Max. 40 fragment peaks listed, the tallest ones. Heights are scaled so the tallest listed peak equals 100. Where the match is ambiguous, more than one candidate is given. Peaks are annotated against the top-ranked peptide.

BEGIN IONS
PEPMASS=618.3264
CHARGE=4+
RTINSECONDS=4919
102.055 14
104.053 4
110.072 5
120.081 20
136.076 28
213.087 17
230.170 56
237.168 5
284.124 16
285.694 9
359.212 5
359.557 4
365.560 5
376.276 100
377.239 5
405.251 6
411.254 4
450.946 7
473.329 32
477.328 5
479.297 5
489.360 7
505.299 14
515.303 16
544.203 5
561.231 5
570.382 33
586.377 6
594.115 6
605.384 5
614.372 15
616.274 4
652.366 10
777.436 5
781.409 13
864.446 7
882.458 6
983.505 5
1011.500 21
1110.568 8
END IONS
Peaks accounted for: y1 at 376.276; y2 at 473.329; y2^2 at 237.168; y3 at 570.382; y3^2 at 285.694; y15^2 at 983.505; b1 at 377.239; b2 at 505.299; b3 at 652.366; b4 at 781.409; b5 at 882.458; b6 at 1011.500; b7 at 1110.568; b5-18 at 864.446; internal-PD at 213.087; internal-PDA at 284.124; internal-PDAYN at 561.231; immonium E at 102.055; immonium M at 104.053; immonium F at 120.081; immonium Y at 136.076; whole tag at 230.170
First choice: [TMT6plex]-FQFETEVPDAYNMVPPK[TMT6plex] (very high)
Mods: a TMT 6/10/11-plex tag on the N-terminus and a TMT 6/10/11-plex tag on K17; Elemental formula: C109[13C]8H174N22[15N]2O32S; Calculated mass: 2469.2656 Da; Intensity explained: 79%; Bond coverage: 10 of 16; From protein: NEDD8-conjugating enzyme UBE2F (Ube2f, Q9CY34); Position in protein: 81-97; Precursor neutral mass: 2469.276 Da

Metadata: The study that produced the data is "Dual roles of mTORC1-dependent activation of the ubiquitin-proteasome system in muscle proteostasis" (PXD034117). Sample organism: Mus musculus. Sample conditions: material: skeletal muscle. The protease used was trypsin. MS instrument: Q Exactive HF.